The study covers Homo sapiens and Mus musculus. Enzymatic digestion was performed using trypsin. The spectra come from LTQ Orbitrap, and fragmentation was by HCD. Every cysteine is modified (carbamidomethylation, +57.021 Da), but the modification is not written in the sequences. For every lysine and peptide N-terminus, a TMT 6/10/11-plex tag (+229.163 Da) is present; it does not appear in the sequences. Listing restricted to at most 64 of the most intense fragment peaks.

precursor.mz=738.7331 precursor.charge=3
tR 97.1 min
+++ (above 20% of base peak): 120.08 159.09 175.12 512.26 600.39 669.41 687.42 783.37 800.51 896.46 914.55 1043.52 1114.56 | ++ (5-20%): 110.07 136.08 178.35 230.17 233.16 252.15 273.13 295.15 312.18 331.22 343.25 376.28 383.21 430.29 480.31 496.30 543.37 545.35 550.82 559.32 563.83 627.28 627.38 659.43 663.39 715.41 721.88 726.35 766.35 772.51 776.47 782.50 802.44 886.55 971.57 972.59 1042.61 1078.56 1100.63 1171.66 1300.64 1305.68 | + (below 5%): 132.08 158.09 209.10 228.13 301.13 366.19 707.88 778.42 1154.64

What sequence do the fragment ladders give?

In neutral form, the 3+ precursor at m/z 738.7331 has a mass of 2213.177 Da.

In the y series, reading runs from the C-terminus and begins at water plus a proton (19.018):
y1 175.12: +156.10 = R
y2 312.18: +137.06 = H
y3 383.21: +71.03 = A
y4 512.26: +129.05 = E
y5 627.28: +115.02 = D
y6 726.35: +99.07 = V
y7 783.37: +57.02 = G
y8 896.46: +113.09 = L/I
y9 1043.52: +147.06 = F
y10 1114.56: +71.04 = A
y11 1300.64: +186.08 = W
Spacing between the final y ion and MH+: 913.54 = unidentified residues

b series from the N-terminal end, starting value H+ (1.007):
b1 331.22: +330.21 = T with the terminal +229.16
b2 430.29: +99.07 = V
b3 543.37: +113.08 = L/I
b4 600.39: +57.02 = G
b5 687.42: +87.03 = S
b6 800.51: +113.09 = L/I
b7 914.55: +114.04 = N
b8 1100.63: +186.08 = W
b9 1171.66: +71.03 = A

Peptide match TVLGSINWAFLGVDEAHR; calc. mass 2213.180 Da. Note that the steps do not separate L from I.

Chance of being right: 99%
Ions assigned:
110.07  Imm-H
120.08  Imm-F
158.09  y1-NH3+
159.09  Imm-W
175.12  y1+
209.10  int. AH
228.13  int. IN
230.17  tag ion
273.13  int. NW-CO
295.15  y2-NH3+
301.13  int. NW
312.18  y2+
331.22  b1+
366.19  y3-NH3+
383.21  y3+
430.29  b2+
512.26  y4+
543.37  b3+
600.39  b4+
627.28  y5+
659.43  a5+
669.41  b5-H2O+
687.42  b5+
726.35  y6+
766.35  y7-NH3+
772.51  a6+
782.50  b6-H2O+
783.37  y7+
800.51  b6+
886.55  a7+
896.46  y8+
914.55  b7+
1043.52  y9+
1100.63  b8+
1114.56  y10+
1154.64  b9-NH3+
1171.66  b9+
1300.64  y11+
Another precursor seems to contribute: IHFPLATYAPVISAEK, charge 3, m/z 739.10; its peaks: y1+ 376.28, b2+ 480.31, b3+ 627.38, y4+ 663.39, y5+ 776.47, y7+ 972.59